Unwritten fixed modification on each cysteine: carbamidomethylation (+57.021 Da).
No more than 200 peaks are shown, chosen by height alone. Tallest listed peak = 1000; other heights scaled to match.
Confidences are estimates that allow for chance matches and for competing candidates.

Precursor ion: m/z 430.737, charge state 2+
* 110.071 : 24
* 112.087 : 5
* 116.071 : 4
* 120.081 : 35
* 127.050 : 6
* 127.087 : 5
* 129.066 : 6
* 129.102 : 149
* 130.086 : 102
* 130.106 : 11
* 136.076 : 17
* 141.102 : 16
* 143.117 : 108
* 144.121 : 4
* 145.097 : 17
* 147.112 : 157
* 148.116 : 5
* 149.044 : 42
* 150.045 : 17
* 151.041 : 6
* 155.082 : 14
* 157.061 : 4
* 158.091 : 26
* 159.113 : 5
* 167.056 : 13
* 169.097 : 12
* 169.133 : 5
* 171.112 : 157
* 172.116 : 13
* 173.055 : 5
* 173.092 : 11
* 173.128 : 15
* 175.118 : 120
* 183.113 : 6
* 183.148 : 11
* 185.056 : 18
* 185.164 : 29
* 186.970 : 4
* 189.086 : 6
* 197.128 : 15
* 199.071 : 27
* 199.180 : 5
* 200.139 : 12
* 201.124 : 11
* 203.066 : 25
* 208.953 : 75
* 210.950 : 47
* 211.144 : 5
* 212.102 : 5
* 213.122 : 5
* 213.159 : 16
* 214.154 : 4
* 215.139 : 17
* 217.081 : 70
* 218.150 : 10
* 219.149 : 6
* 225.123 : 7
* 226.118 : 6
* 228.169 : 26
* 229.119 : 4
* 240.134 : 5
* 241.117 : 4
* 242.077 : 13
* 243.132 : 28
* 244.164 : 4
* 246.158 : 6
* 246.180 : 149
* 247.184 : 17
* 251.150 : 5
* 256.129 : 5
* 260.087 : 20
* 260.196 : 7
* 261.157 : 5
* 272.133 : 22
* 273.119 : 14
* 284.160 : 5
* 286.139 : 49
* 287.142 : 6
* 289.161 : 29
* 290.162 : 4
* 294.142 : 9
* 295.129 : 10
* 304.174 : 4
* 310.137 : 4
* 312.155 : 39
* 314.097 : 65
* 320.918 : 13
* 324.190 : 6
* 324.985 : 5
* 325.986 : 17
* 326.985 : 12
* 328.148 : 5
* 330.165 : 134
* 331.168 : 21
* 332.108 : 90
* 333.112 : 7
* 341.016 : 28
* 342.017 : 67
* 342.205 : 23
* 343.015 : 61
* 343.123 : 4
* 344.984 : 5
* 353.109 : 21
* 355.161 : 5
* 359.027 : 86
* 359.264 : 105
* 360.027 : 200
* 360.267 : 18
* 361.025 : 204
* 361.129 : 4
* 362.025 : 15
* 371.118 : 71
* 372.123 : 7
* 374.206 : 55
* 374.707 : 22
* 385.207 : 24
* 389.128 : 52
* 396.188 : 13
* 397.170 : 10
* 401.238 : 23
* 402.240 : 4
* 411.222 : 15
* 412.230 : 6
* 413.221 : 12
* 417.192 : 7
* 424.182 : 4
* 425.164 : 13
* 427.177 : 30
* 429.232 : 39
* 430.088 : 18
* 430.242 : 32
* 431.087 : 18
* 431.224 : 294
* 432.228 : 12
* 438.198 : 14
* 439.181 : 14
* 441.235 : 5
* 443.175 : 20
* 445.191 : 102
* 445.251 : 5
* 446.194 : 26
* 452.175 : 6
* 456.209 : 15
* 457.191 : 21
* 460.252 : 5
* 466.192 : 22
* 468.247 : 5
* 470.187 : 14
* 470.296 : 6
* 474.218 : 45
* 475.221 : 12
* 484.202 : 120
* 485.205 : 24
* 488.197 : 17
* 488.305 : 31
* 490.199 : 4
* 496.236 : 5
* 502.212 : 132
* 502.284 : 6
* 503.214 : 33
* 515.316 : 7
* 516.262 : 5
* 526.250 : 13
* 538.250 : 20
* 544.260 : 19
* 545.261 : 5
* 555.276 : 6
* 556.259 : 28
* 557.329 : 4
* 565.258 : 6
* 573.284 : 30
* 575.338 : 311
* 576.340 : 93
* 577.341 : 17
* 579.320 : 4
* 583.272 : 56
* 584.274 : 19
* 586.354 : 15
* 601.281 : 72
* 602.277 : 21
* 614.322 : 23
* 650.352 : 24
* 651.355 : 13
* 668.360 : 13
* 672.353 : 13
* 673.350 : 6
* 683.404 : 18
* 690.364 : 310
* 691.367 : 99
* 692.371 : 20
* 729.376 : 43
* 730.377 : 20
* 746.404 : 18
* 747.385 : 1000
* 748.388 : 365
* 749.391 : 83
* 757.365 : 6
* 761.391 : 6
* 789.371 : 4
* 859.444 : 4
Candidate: LGDSQ(deam)LVK (confidence 0.99)
PTMs: deamidation on Q5 | Explained intensity: 62% | Bond coverage: 7 of 7 | From protein: DNA damage-binding protein 1 (DDB1, Q16531) | Organism: Homo sapiens | Observed mass: 859.459 Da
What each peak is:
747.39: y7
748.39: y7+i
575.34: y5
690.36: y6
147.11: y1
171.11: b2
246.18: y2
129.10: y1-18
330.17: SQ(deam)L internal
502.21: b5
484.20: b5-18
143.12: a2
359.26: y3
445.19: DSQ(deam)L internal
130.09: y1-17
691.37: y6+i
576.34: y5+i
332.11: DSQ(deam) internal
749.39: y7+2i
217.08: SQ(deam) internal
314.10: DSQ(deam)-18 internal
389.13: GDSQ(deam) internal
286.14: b3
474.22: a5
729.38: y7-18
312.16: SQ(deam)L-18 internal
429.23: SQ(deam)LV internal
503.21: b5+i
488.31: y4
185.16: LV-28 internal
243.13: Q(deam)L internal
199.07: SQ(deam)-18 internal
446.19: DSQ(deam)L internal+i
228.17: y2-18
203.07: DS internal
485.21: b5-18+i
331.17: SQ(deam)L internal+i
692.37: y6+2i
730.38: y7-18+i
260.09: GDS internal
185.06: DS-18 internal
360.27: y3+i
215.14: Q(deam)L-28 internal
577.34: y5+2i
247.18: y2+i
213.16: LV internal
672.35: y6-18
242.08: GDS-18 internal
172.12: b2+i
475.22: a5+i
130.11: y1-18+i
333.11: DSQ(deam) internal+i
673.35: y6-18+i
287.14: b3+i
189.09: SQ(deam)-28 internal
470.30: y4-18
173.06: GD internal
355.16: b4-18
148.12: y1+i
557.33: y5-18
144.12: a2+i

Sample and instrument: Sample origin: Homo sapiens. Enzymatic digestion was performed using trypsin. The technique used to fragment the peptides was HCD.